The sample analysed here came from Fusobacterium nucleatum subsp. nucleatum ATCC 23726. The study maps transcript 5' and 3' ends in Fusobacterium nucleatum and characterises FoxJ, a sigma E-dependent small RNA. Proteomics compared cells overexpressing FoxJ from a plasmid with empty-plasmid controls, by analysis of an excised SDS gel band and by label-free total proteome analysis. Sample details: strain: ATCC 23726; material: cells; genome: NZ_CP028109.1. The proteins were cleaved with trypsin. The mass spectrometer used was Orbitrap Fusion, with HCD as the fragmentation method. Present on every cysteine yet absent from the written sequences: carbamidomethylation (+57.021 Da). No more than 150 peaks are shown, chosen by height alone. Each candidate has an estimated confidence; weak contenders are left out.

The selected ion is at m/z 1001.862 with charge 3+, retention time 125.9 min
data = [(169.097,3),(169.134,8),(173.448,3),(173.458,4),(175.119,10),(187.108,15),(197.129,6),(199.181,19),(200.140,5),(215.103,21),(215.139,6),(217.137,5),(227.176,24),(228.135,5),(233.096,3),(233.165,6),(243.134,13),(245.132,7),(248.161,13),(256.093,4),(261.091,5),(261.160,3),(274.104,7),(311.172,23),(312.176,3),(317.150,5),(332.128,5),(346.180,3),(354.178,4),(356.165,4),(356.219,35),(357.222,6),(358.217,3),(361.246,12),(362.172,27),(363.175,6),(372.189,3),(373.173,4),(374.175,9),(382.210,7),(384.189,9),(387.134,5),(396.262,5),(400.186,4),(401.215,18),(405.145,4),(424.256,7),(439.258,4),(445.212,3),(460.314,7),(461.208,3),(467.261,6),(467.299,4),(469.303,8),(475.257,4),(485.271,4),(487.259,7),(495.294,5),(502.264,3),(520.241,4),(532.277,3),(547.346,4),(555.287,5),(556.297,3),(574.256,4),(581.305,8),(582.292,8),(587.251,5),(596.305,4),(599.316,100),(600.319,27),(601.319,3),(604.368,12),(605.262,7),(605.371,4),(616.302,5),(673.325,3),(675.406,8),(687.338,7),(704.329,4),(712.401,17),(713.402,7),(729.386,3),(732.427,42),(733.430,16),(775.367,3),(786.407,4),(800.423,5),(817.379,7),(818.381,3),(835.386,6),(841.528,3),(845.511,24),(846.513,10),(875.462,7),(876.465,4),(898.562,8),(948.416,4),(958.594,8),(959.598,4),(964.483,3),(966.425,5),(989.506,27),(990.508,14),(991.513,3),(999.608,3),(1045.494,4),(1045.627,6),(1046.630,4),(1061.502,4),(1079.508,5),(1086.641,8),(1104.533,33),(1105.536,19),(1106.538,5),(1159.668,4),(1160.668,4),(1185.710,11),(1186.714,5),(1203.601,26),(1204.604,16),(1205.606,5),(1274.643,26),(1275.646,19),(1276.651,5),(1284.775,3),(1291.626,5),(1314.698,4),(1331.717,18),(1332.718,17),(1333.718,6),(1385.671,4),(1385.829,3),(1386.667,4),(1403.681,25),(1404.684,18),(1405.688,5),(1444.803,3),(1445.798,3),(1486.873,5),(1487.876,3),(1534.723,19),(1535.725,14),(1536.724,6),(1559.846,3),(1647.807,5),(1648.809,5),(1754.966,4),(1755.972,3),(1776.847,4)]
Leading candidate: DVFIGSDTMLVAPVNIGDNSLIGAGSVITK
Confidence in the match: very high, 99%
Elemental formula: C132H219N33O44S
Backbone bonds with an ion: 21 of 29
Observed mass: 3002.564 Da
Fragment ions: y2 248.161; y3 361.246; y4 460.314; y5 547.346; y6 604.368; y7 675.406; y8 732.427; y9 845.511; y10 958.594; y11 1045.627; y12 1159.668; y14 1331.717; y15 1444.803; y18 1754.966; b2 215.103; b3 362.172; b4 475.257; b5 532.277; b8 835.386; b9 966.425; b10 1079.508; y14-17 1314.698; b8-18 817.379; b9-18 948.416; b10-18 1061.502; a2 187.108; int(PVN) 311.172; int(TML) 346.180; int(IGSD) 373.173; int(APVN) 382.210; int(NIGD) 400.186; int(PVNI) 424.256; int(DTML) 461.208; int(PVNIGD) 596.305; int(PVN) 13C 312.176; b3 13C 363.175; y6 13C 605.371; y8 13C 733.430; b8-18 13C 818.381; y9 13C 846.513; y10 13C 959.598; y11 13C 1046.630; y12 13C 1160.668; y14 13C 1332.718; y14 13C2 1333.718; y15 13C 1445.798; y18 13C 1755.972
Further peaks fit a co-eluting peptide: ILELMEAVDNYIPTPER, 2+, precursor 1002.01. Ions: y1 175.119; b2 227.176; b3 356.219; y3 401.215; b4 469.303; y4 502.264; y5 599.316; y6 712.401; b6 729.386; b7 800.423; y7 875.462; y8 989.506; y9 1104.533; y10 1203.601; y11 1274.643; b11 1291.626; y12 1403.681; y13 1534.723; y14 1647.807; y15 1776.847